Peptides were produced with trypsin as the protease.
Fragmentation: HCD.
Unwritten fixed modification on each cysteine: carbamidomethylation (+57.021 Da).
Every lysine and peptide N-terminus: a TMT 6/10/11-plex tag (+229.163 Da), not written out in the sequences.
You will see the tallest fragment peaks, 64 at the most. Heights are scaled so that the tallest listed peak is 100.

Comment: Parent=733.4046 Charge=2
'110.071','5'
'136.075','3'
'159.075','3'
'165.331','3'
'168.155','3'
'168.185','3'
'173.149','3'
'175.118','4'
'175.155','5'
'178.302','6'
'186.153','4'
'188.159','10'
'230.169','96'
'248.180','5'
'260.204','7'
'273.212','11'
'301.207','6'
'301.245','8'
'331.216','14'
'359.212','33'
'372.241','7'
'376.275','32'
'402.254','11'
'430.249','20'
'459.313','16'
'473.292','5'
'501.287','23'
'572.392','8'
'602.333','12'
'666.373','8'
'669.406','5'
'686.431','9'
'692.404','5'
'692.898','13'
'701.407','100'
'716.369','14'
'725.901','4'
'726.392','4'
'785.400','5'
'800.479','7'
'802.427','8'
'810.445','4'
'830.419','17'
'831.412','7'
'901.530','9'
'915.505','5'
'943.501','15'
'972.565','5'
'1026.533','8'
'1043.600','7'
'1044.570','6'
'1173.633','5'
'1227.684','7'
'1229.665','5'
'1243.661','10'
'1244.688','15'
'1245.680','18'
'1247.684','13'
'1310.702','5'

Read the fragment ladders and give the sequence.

Precursor record: m/z 733.4046 | charge 2+ | neutral mass 1464.795 Da.

b ions, from the N-terminus, starting at a proton (1.007):
b1 359.212: +358.205 = E with the terminal +229.16
b2 430.249: +71.037 = A
b3 501.287: +71.038 = A
b4 602.333: +101.046 = T
b5 716.369: +114.036 = N
b6 830.419: +114.050 = N
b7 943.501: +113.082 = L/I
MH+ less water exceeds the last b ion by 504.29, corresponding to possibly K(+229.16) + M(+15.99)

Combined: EAATNNL[504.29 Da]. These steps give only the mass of each gap. Mass does not tell L from I, so L stands for either.

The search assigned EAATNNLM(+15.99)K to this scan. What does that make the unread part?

- M(+15.99)K(+229.16): calculated 504.293, observed 504.29
The peptide's calculated mass is 1464.801 Da.

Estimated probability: 0.99
Interpreted peaks: 230.169 is tag ion, 331.216 is a1, 359.212 is b1, 376.275 is y1, 402.254 is a2, 430.249 is b2, 459.313 is y2-CH4SO, 473.292 is a3, 501.287 is b3, 572.392 is y3-CH4SO, 602.333 is b4, 701.407 is parent-CH4SO++, 716.369 is b5, 800.479 is y5-CH4SO, 802.427 is a6, 830.419 is b6, 901.530 is y6-CH4SO, 915.505 is a7, 943.501 is b7, 972.565 is y7-CH4SO, 1026.533 is b8-CH4SO, 1043.600 is y8-CH4SO